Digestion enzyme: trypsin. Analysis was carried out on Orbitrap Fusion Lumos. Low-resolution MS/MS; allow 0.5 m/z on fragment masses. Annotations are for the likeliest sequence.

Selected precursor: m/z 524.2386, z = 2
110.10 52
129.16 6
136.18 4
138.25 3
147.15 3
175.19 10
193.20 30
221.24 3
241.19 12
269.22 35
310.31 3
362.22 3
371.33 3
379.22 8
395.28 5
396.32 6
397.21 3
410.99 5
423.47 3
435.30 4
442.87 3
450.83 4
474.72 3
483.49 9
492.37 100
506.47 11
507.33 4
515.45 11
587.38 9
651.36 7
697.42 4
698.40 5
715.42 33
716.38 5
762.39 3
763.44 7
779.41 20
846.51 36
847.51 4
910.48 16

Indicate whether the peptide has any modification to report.
Yes. What should be reported: oxidation on M7.

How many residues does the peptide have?
8 residues.

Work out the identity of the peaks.
175.19 → y1
241.19 → a2
269.22 → b2
379.22 → b3-H2O
397.21 → b3
435.30 → y3
515.45 → parent-H2O++
651.36 → y5
698.40 → a6
762.39 → y6-NH3
779.41 → y6
910.48 → y7

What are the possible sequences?
  HMQSELM[Oxidation]R (almost certain, 99%)

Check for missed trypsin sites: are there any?
There are none.